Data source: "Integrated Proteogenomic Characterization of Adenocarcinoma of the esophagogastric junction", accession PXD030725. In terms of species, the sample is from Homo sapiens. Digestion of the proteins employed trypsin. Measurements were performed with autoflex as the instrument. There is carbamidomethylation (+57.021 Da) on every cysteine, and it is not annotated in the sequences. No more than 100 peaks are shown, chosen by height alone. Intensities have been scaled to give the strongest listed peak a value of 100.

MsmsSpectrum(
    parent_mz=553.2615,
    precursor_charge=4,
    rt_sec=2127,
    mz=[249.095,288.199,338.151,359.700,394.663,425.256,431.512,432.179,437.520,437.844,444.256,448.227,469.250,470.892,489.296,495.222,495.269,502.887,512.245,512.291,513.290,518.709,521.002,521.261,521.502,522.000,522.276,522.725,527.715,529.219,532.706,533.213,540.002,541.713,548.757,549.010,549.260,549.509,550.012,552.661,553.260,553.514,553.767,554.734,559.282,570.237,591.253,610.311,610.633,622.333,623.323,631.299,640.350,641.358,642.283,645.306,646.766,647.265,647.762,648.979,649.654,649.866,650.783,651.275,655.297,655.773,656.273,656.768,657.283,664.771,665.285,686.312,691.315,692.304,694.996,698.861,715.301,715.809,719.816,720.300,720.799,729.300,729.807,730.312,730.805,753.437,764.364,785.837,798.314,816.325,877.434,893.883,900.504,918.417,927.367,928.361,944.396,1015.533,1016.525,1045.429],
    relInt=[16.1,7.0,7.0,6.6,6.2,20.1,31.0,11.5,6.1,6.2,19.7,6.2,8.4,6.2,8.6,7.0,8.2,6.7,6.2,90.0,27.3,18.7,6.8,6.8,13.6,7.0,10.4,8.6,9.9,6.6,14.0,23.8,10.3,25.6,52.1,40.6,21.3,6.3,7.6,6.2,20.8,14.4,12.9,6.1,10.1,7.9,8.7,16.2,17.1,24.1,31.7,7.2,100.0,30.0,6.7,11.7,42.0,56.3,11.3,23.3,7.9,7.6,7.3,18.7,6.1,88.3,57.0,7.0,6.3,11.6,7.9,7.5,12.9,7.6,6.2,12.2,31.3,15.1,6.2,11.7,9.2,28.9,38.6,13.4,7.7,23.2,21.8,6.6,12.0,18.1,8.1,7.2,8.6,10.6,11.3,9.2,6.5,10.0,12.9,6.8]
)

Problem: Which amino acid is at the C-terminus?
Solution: R = arginine.

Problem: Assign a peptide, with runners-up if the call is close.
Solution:
  EHDYRDEHLDFIQSHLR (99%)

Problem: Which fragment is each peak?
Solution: 249.10 [b2-H2O]; 288.20 [y2]; 425.26 [y3]; 437.52 [b10³⁺]; 495.22 [DEHL internal]; 495.27 [y4-NH3]; 512.29 [y4]; 513.29 [y4 13C]; 521.00 [y16⁴⁺]; 532.71 [b8-H2O²⁺]; 533.21 [b8-NH3²⁺]; 541.71 [b8²⁺]; 548.76 [parent-H2O⁴⁺]; 549.01 [parent-NH3⁴⁺]; 549.26 [parent-NH3⁴⁺ 13C]; 549.51 [parent-NH3⁴⁺ 13C2]; 553.26 [parent⁴⁺]; 553.51 [parent⁴⁺ 13C]; 553.77 [parent⁴⁺ 13C2]; 610.31 [y14³⁺]; 622.33 [y5-H2O]; 623.32 [y5-NH3]; 640.35 [y5]; 641.36 [y5 13C]; 646.77 [b10-H2O²⁺]; 647.27 [b10-NH3²⁺]; 647.76 [b10-NH3²⁺ 13C]; 655.77 [b10²⁺]; 656.27 [b10²⁺ 13C]; 720.30 [b11-H2O²⁺]; 720.80 [b11-H2O²⁺ 13C]; 729.30 [b11²⁺]; 729.81 [b11²⁺ 13C]; 730.31 [b11²⁺ 13C2]; 753.44 [y6]; 785.84 [b12²⁺]; 798.31 [b6-H2O]; 816.33 [b6]; 900.50 [y7]; 927.37 [b7-H2O]; 1015.53 [y8]